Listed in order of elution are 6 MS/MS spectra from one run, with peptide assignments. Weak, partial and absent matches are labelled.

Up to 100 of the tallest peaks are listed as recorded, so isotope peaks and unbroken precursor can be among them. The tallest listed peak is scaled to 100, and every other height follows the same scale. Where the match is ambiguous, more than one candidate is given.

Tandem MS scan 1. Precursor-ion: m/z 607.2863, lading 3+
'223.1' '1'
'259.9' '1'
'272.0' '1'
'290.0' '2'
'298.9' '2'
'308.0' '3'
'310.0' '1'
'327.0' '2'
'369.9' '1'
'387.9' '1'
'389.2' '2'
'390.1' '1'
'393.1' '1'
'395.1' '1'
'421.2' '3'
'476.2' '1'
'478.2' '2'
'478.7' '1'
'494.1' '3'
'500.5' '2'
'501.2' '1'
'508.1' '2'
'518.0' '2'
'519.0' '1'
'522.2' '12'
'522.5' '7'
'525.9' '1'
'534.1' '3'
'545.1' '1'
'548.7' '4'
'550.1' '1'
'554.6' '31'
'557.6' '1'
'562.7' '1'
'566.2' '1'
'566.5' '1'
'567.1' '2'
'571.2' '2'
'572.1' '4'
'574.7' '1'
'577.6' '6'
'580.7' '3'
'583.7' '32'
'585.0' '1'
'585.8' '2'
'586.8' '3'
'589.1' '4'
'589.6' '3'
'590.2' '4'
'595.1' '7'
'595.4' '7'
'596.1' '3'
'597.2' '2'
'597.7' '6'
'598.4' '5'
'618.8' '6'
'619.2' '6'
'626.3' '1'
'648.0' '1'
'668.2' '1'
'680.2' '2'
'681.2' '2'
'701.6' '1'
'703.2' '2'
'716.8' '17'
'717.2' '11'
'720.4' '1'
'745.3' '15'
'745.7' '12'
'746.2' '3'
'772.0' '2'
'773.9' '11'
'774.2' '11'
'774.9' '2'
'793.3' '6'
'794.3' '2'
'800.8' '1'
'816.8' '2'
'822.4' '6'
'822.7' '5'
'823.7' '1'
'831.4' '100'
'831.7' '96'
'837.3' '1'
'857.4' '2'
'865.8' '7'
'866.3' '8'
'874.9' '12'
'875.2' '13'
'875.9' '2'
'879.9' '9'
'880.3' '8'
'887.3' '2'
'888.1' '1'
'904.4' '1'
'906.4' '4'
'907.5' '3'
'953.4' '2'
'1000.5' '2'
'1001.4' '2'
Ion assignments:
831.4  y15(2+)
583.7  y9(2+) or y16(3+)
554.6  y15(3+)
716.8  b14(2+)
875.2  y16(2+)
745.7  y13(2+)
717.2  y12(2+)
774.2  y14(2+)
866.3  y16-H2O(2+) or y16-NH3(2+)
389.2  y3
Best hit: ASNGGPVADFDRDEELK
Chance of being right: 98%
Other contenders: n/a
Calculated monoisotopic mass: 1818.8384 Da
Residues whose order the peaks leave open: P6-E14, E15-K17

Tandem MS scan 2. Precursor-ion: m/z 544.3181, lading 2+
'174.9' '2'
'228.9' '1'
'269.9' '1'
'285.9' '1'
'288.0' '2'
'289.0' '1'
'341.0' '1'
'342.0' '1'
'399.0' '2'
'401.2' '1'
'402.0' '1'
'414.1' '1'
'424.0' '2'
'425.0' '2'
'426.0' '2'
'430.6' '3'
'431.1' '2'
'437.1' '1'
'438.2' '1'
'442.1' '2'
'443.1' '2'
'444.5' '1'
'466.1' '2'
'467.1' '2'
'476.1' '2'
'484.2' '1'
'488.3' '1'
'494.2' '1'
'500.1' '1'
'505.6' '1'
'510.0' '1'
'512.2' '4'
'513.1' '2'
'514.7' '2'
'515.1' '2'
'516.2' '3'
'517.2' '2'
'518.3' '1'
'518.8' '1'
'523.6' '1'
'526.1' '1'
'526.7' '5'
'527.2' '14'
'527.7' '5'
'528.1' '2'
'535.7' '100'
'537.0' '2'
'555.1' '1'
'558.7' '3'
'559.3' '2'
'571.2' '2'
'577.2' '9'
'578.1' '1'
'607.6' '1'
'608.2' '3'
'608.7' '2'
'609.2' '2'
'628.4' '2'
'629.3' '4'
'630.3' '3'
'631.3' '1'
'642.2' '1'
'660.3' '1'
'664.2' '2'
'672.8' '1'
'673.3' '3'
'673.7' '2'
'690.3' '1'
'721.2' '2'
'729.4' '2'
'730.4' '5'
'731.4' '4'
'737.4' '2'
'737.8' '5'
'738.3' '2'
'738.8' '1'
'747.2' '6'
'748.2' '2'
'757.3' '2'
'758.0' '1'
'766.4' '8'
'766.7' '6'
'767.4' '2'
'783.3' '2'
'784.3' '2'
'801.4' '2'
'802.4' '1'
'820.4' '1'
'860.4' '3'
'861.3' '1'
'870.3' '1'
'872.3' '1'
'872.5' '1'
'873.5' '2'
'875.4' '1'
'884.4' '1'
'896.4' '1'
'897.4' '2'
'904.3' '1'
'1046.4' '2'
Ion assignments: no ion series assigned
Best hit: no confident match

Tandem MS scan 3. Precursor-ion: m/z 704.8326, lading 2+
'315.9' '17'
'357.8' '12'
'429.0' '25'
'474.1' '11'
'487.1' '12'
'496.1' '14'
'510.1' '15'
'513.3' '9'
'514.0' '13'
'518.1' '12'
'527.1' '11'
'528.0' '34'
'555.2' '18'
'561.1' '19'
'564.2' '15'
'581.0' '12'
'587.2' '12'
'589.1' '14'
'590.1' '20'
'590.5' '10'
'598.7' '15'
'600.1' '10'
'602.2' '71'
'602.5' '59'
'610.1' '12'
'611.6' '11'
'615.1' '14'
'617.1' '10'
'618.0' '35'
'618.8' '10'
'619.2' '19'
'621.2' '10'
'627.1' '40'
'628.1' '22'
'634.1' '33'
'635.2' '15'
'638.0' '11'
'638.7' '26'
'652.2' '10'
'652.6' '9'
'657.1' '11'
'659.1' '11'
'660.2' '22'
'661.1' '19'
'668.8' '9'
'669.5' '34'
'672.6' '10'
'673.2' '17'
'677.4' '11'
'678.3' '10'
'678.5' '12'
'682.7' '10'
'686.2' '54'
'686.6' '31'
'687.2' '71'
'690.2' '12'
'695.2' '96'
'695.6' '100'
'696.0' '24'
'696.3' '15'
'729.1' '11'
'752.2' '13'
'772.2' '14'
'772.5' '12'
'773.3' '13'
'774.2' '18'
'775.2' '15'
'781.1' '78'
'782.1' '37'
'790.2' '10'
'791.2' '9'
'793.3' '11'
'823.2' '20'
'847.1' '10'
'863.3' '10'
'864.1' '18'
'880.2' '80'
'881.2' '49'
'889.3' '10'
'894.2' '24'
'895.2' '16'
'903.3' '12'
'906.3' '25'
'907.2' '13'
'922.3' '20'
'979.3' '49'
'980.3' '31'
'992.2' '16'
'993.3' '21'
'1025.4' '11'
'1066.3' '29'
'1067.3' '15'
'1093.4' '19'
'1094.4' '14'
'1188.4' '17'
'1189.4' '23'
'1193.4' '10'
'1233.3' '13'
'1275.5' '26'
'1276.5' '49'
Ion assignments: no ion series assigned
Best hit: unknown

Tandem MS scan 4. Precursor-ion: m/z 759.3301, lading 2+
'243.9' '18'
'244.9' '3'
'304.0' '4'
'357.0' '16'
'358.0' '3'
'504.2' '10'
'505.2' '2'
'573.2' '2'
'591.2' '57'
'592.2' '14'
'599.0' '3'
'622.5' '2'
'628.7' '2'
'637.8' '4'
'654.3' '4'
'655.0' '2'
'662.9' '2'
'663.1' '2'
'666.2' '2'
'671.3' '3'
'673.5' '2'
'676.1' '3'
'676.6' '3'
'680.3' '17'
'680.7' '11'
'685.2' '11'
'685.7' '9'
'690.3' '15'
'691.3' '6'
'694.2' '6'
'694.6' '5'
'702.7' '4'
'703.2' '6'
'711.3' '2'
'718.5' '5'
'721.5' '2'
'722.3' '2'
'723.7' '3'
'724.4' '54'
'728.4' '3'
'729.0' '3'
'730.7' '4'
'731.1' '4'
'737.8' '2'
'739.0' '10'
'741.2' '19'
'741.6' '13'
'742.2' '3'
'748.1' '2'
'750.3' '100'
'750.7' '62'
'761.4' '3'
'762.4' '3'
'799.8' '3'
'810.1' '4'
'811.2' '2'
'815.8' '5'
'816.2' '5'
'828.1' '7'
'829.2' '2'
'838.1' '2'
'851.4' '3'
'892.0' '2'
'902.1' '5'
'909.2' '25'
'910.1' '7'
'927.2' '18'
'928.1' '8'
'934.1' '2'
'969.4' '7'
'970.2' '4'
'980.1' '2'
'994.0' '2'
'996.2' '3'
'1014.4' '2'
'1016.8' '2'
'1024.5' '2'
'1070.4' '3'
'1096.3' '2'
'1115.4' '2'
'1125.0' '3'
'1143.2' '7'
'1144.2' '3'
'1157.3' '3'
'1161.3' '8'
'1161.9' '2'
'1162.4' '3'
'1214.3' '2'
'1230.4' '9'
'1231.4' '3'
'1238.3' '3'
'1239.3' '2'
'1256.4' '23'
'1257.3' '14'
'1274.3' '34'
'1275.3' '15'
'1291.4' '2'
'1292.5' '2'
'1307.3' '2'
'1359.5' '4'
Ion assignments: no ion series assigned
Best hit: unidentified

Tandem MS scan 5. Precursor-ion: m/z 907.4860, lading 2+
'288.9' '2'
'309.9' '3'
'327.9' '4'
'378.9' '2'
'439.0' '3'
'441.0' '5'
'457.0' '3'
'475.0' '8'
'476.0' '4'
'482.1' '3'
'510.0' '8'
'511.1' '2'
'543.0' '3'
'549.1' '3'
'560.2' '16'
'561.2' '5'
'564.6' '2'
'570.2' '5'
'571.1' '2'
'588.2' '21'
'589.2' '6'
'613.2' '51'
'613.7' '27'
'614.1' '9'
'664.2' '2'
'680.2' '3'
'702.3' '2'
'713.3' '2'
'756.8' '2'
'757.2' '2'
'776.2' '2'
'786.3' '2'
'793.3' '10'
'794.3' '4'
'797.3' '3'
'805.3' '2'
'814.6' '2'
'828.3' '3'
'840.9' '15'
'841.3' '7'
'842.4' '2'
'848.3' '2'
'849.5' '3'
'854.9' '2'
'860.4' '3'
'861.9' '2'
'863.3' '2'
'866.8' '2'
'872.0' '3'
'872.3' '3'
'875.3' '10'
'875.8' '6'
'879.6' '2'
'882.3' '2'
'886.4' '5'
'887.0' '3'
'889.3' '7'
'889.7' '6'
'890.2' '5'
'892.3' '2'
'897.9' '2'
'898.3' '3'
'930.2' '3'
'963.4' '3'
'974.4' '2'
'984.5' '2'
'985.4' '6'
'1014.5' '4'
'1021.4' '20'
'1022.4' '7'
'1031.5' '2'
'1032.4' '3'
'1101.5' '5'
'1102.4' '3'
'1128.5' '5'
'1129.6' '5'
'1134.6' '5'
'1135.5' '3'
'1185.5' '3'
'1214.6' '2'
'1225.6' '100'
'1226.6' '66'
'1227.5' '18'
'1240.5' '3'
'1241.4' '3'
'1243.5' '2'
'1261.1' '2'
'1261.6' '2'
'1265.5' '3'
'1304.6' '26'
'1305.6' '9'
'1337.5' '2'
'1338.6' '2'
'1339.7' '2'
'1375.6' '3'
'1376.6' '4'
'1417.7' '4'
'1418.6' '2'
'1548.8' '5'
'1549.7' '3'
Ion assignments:
1304.6  y12
1021.4  y9
793.3  b7
1305.6  y12 13C
510.0  b4
1022.4  y9 13C
1548.8  y14
1134.6  y10
1417.7  y13
794.3  b7 13C
1549.7  y14 13C
1135.5  y10 13C
549.1  b5-H2O
872.3  b8-H2O
680.2  b6
482.1  a4
378.9  b3-H2O
776.2  b7-NH3
1418.6  y13 13C
Best hit: HQMLGLLPVVTSYAER
Chance of being right: 30%
Other contenders: n/a

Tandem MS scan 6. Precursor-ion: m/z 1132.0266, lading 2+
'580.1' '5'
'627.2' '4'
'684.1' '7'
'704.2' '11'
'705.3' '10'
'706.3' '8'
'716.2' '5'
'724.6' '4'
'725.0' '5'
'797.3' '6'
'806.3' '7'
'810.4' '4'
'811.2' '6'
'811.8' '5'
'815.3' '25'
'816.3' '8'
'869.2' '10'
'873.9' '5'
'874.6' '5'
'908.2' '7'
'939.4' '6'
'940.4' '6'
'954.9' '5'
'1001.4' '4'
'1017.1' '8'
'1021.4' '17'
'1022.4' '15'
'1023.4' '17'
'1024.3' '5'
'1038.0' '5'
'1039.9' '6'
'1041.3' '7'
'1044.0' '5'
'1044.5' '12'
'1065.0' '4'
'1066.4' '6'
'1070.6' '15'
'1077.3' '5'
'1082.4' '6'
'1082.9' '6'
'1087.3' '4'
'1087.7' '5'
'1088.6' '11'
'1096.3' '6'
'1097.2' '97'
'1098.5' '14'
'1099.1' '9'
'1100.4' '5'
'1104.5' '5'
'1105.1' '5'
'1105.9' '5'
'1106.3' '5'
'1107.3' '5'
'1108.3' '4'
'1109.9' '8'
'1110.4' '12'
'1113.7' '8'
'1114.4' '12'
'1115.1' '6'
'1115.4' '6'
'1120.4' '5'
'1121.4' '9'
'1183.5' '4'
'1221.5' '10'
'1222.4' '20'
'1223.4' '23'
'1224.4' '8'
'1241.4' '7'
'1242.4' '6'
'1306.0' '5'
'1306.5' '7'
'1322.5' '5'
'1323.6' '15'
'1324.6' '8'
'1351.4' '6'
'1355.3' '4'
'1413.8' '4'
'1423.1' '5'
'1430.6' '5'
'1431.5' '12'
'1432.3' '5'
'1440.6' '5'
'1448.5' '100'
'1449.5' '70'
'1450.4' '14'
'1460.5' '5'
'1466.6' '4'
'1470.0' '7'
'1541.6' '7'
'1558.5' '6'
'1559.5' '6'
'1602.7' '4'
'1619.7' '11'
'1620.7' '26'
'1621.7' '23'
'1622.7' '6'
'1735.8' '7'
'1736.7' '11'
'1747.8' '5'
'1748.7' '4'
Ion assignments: no ion series assigned
Best hit: none found

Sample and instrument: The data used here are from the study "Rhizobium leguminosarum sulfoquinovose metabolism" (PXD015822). The sample was prepared from Rhizobium cf. leguminosarum. Recorded for this sample: material: whole cell lysate; treatment: sulfoquinovose. Peptides were generated by digestion with trypsin. Run on LTQ Orbitrap Elite, fragmented with CID. The fragment scans are low resolution (about ±0.5 m/z).